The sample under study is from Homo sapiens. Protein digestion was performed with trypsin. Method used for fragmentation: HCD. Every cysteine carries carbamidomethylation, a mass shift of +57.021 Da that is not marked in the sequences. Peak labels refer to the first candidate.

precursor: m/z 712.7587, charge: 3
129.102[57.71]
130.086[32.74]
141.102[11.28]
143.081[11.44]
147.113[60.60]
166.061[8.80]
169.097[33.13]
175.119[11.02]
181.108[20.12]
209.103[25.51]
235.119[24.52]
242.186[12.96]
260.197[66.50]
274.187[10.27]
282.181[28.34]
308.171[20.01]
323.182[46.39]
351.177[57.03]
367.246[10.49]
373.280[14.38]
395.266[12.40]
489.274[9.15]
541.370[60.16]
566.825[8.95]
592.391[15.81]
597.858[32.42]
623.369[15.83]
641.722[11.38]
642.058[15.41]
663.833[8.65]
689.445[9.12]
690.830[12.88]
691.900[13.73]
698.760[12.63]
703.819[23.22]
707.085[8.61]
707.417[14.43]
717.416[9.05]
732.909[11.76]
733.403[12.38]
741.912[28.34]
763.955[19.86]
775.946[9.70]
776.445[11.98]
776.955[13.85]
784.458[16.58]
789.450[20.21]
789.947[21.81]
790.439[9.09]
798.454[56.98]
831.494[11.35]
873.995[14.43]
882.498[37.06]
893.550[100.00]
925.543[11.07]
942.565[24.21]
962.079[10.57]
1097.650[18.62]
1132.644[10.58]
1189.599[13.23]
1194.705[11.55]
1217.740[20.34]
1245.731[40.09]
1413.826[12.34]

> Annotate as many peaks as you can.
y17^2 = 893.550 | y2 = 260.197 | y1 = 147.113 | y5 = 541.370 | y1-H2O = 129.102 | b3 = 351.177 | b15^2 = 798.454 | a3 = 323.182 | b17^2 = 882.498 | int PA = 169.097 | y1-NH3 = 130.086 | y12^2 = 597.858 | int IPA = 282.181 | b14^2 = 741.912 | int AH = 209.103 | int HP = 235.119 | b8 = 942.565 | b15-NH3^2 = 789.947 | b15-H2O^2 = 789.450 | int AH-CO = 181.108 | y11 = 1097.650 | int PIRPK = 592.391 | y18^3 M+1 = 642.058 | prec-NH3^3 M+1 = 707.417 | y3 = 373.280 | y2-H2O = 242.186 | int IPAI = 395.266 | b14-NH3^2 = 733.403 | b14-H2O^2 = 732.909 | y12 = 1194.705 | b1 = 143.081 | y18^3 = 641.722 | int PA-CO = 141.102 | b8-NH3 = 925.543 | y18^2 = 962.079 | int PIR = 367.246 | int PIRPKP = 689.445 | b6 = 717.416 | prec-NH3^3 = 707.085

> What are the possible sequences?
[Carbamyl]-VAHPIRPKPPSATSIPAILK [99%]